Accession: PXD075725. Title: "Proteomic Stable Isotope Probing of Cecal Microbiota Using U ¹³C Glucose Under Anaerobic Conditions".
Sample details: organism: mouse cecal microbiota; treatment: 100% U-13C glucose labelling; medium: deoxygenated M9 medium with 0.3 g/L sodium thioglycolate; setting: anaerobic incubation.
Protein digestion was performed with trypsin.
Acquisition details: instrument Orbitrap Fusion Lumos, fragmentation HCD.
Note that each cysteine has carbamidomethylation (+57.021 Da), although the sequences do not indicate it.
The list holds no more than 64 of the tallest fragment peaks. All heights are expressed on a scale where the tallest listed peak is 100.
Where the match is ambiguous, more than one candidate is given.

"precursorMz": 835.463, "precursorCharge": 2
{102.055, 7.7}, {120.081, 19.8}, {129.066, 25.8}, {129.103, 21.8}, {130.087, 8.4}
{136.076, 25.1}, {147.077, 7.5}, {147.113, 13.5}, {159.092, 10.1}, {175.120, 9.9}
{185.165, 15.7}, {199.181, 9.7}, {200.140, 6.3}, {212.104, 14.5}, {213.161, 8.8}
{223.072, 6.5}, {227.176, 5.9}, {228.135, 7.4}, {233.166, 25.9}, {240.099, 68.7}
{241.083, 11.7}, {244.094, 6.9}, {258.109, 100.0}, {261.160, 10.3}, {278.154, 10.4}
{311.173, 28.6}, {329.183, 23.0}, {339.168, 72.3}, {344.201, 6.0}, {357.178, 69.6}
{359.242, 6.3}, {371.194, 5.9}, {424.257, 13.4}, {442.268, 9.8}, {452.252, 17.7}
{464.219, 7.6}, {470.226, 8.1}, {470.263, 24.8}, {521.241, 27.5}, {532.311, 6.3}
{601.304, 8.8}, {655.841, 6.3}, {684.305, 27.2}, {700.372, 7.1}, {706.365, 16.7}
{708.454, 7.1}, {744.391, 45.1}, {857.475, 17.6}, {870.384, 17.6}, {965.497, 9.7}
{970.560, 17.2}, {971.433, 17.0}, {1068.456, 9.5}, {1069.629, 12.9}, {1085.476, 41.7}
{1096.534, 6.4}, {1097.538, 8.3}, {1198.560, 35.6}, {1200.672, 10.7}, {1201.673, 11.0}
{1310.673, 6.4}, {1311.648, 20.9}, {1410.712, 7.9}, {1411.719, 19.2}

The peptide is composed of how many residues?
Peptide length = 15 residues.

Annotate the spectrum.
* 147.113 = y1 +K
* 532.311 = y4 +EKQ
* 744.391 = y6 +PD
* 857.475 = y7 +I
* 970.560 = y8 +L
* 1069.629 = y9 +V
* 1200.672 = y10 +M
* 258.109 = b3 +AAD
* 357.178 = b4 +V
* 470.263 = b5 +I
* 601.304 = b6 +M
* 700.372 = b7 +V
* 129.103 = y1-H2O
* 130.087 = y1-NH3
* 240.099 = b3-H2O
* 339.168 = b4-H2O
* 452.252 = b5-H2O
* 329.183 = a4
* 442.268 = a5
* 185.165 = int. VI-CO
* 199.181 = int. LI-CO
* 213.161 = int. VI
* 227.176 = int. LI
* 344.201 = int. VIM
* 470.226 = int. PDEK
* 102.055 = E immonium
* 1201.673 = y10 isotope

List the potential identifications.
AADVIMVLIPDEKQK 99%

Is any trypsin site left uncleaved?
1 skipped, after K13.

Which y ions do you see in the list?
y1, y4, y6, y7, y8, y9 and y10.